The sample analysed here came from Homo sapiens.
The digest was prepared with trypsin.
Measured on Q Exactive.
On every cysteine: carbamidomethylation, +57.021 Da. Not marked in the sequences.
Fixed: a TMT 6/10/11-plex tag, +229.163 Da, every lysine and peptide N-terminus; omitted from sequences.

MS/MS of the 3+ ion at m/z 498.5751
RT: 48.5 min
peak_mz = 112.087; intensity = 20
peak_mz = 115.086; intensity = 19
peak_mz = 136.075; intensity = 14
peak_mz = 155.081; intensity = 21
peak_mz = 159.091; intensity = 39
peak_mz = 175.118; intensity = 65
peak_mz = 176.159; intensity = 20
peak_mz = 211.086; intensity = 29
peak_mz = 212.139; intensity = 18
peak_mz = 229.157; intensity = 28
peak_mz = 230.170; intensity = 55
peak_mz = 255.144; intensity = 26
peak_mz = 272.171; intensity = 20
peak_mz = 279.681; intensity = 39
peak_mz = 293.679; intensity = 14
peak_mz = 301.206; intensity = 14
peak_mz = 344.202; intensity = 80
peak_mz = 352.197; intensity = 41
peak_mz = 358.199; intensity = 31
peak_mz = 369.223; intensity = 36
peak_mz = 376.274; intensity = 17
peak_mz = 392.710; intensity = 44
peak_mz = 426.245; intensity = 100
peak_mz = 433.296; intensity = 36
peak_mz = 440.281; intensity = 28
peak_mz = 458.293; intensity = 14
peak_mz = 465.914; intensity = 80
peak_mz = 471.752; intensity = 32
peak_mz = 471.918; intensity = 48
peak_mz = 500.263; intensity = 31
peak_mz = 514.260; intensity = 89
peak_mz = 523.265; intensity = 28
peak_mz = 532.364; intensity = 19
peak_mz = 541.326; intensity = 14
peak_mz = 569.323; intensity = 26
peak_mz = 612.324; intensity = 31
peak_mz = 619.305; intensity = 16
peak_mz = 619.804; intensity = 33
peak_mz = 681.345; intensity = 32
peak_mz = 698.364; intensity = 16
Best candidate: AREES[Phospho]WGPPR
Certainty: very strong, 99%
Alternative assignments: none close
Modified residues: phosphorylation on S5
Error: +0.5 ppm
Source protein: Eukaryotic translation initiation factor 3 subunit A (EIF3A, Q14152)
Measured neutral mass: 1492.703 Da
Order not shown by the fragments: none
Peak identities: 426.245 = y4; 514.260 = b7-98^2; 465.914 = parent-98^3; 175.118 = y1; 230.170 = tag ion; 392.710 = b5-98^2; 352.197 = y3-17; 159.091 = immonium W; 369.223 = y3; 681.345 = y6-98; 612.324 = y5; 358.199 = b4^2; 440.281 = b2-17; 229.157 = b2^2; 569.323 = b3-17; 255.144 = y2-17; 155.081 = internal-GP; 112.087 = immonium R-17; 272.171 = y2; 698.364 = b4-17; 301.206 = b1; 293.679 = b3^2